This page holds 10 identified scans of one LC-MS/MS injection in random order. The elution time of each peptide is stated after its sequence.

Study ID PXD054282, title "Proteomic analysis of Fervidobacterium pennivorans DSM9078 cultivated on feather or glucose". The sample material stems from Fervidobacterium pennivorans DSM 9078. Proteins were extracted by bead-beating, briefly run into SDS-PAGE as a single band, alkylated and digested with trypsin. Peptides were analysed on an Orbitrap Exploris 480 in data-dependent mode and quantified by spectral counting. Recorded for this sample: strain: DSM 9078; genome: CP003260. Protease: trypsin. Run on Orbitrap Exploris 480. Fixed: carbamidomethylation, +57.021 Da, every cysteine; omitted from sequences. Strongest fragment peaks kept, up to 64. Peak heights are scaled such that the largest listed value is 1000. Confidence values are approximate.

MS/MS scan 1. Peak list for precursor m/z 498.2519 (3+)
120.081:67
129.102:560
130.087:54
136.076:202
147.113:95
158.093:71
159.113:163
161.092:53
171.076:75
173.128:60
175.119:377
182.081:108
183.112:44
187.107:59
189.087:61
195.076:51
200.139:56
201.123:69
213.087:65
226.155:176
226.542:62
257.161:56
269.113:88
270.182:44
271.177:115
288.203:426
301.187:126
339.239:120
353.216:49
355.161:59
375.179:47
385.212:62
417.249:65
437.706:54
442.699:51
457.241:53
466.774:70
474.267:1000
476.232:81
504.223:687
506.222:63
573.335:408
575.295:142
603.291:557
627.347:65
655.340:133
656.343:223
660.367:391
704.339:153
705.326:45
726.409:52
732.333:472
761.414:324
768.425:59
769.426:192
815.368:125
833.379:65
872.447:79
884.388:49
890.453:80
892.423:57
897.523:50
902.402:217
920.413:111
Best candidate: RMSEVETSVGEIR - 99%
What each peak is:
474.267: y4
504.223: b4
603.291: b5
732.333: b6
288.203: y2
573.335: y5
660.367: y6
175.119: y1
761.414: y7
902.402: b8-H2O
159.113: int. SV-CO
704.339: a6
575.295: a5
815.368: b7-H2O
271.177: y2-NH3
920.413: b8
890.453: y8
872.447: y8-H2O
171.076: int. TS-H2O
158.093: y1-NH3
417.249: y3
833.379: b7
189.087: int. TS
187.107: int. SV
892.423: a8
457.241: y4-NH3
161.092: int. TS-CO
375.179: b3
Elution time: 34.7 minutes

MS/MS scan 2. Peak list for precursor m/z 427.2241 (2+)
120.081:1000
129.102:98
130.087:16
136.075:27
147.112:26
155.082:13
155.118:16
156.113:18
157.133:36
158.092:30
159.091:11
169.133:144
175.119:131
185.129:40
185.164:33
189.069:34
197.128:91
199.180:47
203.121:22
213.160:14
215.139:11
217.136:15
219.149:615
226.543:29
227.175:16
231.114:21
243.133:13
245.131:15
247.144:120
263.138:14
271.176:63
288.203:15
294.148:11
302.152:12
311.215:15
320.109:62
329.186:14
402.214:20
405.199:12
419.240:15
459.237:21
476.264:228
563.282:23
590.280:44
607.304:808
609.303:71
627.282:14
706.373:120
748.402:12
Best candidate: FVMGMLR - 99%
What each peak is:
120.081: Imm-F
607.304: y5
219.149: a2
476.264: y4
175.119: y1
247.144: b2
706.373: y6
271.176: y2-NH3
320.109: int. MGM
590.280: y5-NH3
189.069: int. MG
158.092: y1-NH3
203.121: int. VM-CO
231.114: int. VM
459.237: y4-NH3
402.214: y3-NH3
217.136: int. ML-CO
419.240: y3
245.131: int. ML
288.203: y2
302.152: int. GML
Elution time: 62.6 minutes

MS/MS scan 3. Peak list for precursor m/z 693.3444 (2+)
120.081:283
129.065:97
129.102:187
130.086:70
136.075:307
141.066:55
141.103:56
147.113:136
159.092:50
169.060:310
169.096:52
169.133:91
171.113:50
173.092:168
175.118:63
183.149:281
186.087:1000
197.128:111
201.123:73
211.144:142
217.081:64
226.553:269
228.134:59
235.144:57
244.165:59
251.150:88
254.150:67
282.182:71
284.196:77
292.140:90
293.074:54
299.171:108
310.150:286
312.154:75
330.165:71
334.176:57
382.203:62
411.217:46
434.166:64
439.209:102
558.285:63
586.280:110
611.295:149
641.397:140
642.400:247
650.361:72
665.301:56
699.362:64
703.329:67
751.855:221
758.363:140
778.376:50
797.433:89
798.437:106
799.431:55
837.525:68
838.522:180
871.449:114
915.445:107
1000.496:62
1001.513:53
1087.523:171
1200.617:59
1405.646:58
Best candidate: GQISELFGMIHPG - 99%
What each peak is:
186.087: b2
169.060: b2-NH3
310.150: y3
120.081: Imm-F
1087.523: y10
173.092: y2
611.295: y6
758.363: y7
871.449: y8
299.171: b3
439.209: int. GMIH
292.140: y3-H2O
312.154: int. ISE-H2O
330.165: int. ISE
1000.496: y9
1200.617: y11
Elution time: 91.1 minutes

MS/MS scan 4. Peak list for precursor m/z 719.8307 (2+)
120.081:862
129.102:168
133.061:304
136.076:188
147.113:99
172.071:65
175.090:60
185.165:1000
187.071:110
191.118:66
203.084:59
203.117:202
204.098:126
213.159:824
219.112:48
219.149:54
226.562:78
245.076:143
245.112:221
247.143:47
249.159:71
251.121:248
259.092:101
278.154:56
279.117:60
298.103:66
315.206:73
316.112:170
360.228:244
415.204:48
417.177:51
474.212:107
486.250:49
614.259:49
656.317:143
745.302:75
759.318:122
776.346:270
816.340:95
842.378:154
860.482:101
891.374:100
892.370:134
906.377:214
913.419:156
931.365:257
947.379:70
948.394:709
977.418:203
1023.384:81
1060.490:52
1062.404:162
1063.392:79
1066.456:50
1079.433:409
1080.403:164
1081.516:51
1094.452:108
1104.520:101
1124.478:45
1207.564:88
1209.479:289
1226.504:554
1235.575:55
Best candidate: LVFMGDGRNNMAN - 99%
What each peak is:
185.165: a2
120.081: Imm-F
213.159: b2
948.394: y9
1226.504: y11
1079.433: y10
133.061: y1
1209.479: y11-NH3
776.346: y7
931.365: y9-NH3
251.121: int. FM-CO
360.228: b3
1062.404: y10-NH3
204.098: y2
759.318: y7-NH3
187.071: y2-NH3
1104.520: b10
891.374: y8
1207.564: a11
175.090: int. MA-CO
279.117: int. FM
203.084: int. MA
1235.575: b11
219.149: int. VF-CO
247.143: int. VF
Elution time: 54.9 minutes

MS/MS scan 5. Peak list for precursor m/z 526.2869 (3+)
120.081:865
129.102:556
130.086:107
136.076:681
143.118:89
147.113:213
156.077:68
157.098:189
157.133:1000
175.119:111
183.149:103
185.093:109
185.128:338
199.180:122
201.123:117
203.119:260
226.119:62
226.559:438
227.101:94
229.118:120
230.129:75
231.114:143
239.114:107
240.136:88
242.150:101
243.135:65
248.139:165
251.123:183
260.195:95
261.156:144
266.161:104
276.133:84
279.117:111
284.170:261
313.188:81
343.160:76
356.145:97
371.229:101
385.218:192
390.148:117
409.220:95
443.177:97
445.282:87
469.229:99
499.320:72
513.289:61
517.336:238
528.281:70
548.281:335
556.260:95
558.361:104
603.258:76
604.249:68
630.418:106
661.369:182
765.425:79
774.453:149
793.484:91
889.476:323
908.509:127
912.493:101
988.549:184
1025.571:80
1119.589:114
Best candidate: SPQ[Deamidated]ELLDYIEKLK - 95%
What each peak is:
136.076: Imm-Y
129.102: y1-H2O
517.336: y4
147.113: y1
157.098: a2
908.509: y7
185.093: b2
130.086: y1-NH3
630.418: y5
371.229: int. IEK
469.229: int. PQ[Deamidated]EL
443.177: b4
356.145: int. PQ[Deamidated]E
260.195: y2
556.260: b5
793.484: y6
499.320: y4-H2O
Elution time: 93.1 minutes

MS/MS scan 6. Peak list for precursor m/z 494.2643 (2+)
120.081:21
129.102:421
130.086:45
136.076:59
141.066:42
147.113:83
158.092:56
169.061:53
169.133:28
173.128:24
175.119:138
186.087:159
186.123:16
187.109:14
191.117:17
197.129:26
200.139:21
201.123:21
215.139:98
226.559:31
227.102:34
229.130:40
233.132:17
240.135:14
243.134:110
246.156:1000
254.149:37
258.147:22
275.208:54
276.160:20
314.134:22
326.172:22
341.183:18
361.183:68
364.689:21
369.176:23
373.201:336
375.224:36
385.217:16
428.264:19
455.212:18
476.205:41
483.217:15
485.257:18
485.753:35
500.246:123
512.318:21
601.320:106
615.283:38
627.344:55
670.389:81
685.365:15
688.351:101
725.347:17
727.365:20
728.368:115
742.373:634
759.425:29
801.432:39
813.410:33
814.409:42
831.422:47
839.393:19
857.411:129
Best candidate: IEIRDDAR - 99%
What each peak is:
246.156: y2
742.373: b6
373.201: y6 2+
175.119: y1
857.411: y7-NH3
500.246: int. IRDD
728.368: y6-NH3
243.134: b2
215.139: a2
361.183: y3
158.092: y1-NH3
627.344: b5
476.205: y4
229.130: y2-NH3
615.283: y5-NH3
485.753: p-NH3 2+
813.410: b7
512.318: b4
364.689: y6-NH3 2+
485.257: p-H2O 2+
725.347: b6-NH3
385.217: int. IRD
Elution time: 23.0 minutes

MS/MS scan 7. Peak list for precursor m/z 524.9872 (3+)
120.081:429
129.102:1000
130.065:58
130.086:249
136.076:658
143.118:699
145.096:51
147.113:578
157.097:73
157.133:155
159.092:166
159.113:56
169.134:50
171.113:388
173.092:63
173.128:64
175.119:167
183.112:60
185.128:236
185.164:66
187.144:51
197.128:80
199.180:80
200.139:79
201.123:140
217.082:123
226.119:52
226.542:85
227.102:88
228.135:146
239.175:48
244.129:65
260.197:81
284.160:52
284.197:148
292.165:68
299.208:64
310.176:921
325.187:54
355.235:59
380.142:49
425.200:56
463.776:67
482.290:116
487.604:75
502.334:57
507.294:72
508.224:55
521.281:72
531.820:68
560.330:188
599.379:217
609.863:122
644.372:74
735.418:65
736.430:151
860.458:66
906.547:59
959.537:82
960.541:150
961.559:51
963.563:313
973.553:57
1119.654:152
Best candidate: AVIAVGVGGLHPEIIK - 99%
What each peak is:
129.102: y1-H2O
143.118: a2
147.113: y1
171.113: b2
963.563: y9
130.086: y1-NH3
599.379: y5
560.330: y11 2+
1119.654: y11
736.430: y6
284.197: b3
228.135: int. AVG
609.863: y12 2+
482.290: y9 2+
260.197: y2
531.820: y10 2+
906.547: y8
355.235: b4
187.144: y3 2+
Elution time: 66.9 minutes

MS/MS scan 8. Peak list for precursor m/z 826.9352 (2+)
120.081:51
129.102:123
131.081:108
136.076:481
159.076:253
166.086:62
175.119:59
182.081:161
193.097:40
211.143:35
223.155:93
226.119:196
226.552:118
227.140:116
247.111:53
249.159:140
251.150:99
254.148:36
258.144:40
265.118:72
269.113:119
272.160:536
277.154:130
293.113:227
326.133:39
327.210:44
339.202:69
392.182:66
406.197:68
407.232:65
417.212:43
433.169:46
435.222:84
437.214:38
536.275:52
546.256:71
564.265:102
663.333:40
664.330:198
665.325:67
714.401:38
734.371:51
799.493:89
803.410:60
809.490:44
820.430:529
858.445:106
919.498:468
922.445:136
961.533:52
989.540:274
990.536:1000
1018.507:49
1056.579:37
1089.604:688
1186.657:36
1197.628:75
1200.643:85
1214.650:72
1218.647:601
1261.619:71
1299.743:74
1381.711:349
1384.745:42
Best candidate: SALYEVAVRPQIGSY - 99%
What each peak is:
990.536: y9
1089.604: y10
1218.647: y11
272.160: b3
820.430: y7
136.076: Imm-Y
919.498: y8
1381.711: y12
989.540: b9
159.076: b2
293.113: int. YE
664.330: y6
226.119: int. PQ
182.081: y1
249.159: int. LY-CO
277.154: int. LY
269.113: y2
131.081: a2
564.265: b5
1200.643: y11-H2O
435.222: b4
1197.628: b11-NH3
1214.650: b11
265.118: int. YE-CO
546.256: b5-H2O
339.202: int. PQI
406.197: int. LYE
392.182: int. YEV
803.410: y7-NH3
734.371: b7
417.212: b4-H2O
1384.745: b13
663.333: b6
258.144: int. IGS
326.133: y3
254.148: b3-H2O
1186.657: a11
Elution time: 73.1 minutes

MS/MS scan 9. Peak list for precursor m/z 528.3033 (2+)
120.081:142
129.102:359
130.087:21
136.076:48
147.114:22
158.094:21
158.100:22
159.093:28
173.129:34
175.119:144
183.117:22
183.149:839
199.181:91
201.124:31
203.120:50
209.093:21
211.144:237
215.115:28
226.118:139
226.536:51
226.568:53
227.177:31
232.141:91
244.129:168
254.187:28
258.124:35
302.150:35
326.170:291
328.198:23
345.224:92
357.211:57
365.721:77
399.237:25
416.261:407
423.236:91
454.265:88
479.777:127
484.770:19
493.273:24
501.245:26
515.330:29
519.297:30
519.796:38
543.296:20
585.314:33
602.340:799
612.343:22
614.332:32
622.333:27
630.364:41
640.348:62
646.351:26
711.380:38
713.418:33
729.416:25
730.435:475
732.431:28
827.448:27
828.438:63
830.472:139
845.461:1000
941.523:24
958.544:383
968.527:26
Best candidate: PLDKWALGR - 99%
What each peak is:
845.461: y7
183.149: a2
602.340: y5
730.435: y6
416.261: y4
958.544: y8
326.170: b3
211.144: b2
244.129: int. DK
175.119: y1
479.777: y8 2+
345.224: y3
232.141: y2
423.236: y7 2+
454.265: b4
365.721: y6 2+
828.438: y7-NH3
640.348: b5
357.211: y6-NH3 2+
711.380: b6
519.796: p-H2O 2+ iso1
258.124: int. WA
585.314: y5-NH3
519.297: p-H2O 2+
215.115: y2-NH3
159.093: Imm-W
622.333: b5-H2O
827.448: y7-H2O
501.245: int. DKWA
399.237: y4-NH3
941.523: y8-NH3
328.198: y3-NH3
158.094: y1-NH3
Elution time: 73.3 minutes

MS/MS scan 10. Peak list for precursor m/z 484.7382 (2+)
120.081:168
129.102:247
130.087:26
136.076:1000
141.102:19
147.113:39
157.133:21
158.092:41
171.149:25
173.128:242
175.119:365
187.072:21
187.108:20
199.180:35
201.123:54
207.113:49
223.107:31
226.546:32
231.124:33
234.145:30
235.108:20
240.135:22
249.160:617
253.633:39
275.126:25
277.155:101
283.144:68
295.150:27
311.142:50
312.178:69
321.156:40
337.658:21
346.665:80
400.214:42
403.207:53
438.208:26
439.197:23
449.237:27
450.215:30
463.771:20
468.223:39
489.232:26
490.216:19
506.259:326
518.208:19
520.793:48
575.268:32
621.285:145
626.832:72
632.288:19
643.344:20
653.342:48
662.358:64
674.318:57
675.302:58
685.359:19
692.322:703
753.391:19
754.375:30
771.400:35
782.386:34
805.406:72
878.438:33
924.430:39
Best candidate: YIADGHHR - 99%
What each peak is:
136.076: Imm-Y
692.322: y6
249.160: a2
175.119: y1
506.259: y4
621.285: y5
277.155: b2
346.665: y6 2+
805.406: y7
312.178: y2
675.302: y6-NH3
674.318: y6-H2O
403.207: y7 2+
158.092: y1-NH3
253.633: y4 2+
449.237: y3
295.150: y2-NH3
489.232: y4-NH3
275.126: int. HH
337.658: y6-H2O 2+
187.072: int. AD
Elution time: 37.2 minutes